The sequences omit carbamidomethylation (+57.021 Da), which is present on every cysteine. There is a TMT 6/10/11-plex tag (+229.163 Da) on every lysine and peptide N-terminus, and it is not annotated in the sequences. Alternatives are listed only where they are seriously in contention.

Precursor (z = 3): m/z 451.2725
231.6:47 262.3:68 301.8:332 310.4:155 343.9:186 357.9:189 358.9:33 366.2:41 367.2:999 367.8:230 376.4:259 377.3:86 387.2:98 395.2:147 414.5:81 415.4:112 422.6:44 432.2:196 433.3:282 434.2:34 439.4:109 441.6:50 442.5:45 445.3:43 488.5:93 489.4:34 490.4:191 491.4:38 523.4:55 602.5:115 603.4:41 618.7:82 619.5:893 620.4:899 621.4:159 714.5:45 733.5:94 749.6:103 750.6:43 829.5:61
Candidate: M(ox)QARFPK, 45% or M(ox)FLLEPK, 15% or none of these, 40%
Annotation (best match): 357.9 -> b4-H2O(2+), 367.2 -> b4(2+), 376.4 -> y1, 488.5 -> y6(2+), 602.5 -> y3-H2O, 620.4 -> y3, 621.4 -> y3 13C, 714.5 -> b4-H2O

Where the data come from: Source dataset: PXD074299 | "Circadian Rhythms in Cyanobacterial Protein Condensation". Origin (species): Synechococcus elongatus PCC 7942 = FACHB-805. The sample: strain: PCC 7942; time: dusk; extract: soluble supernatant fraction. Proteins were cut into peptides with trypsin. Instrument: Orbitrap Fusion Lumos; fragmentation: CID. Fragment m/z values are accurate only to about 0.5.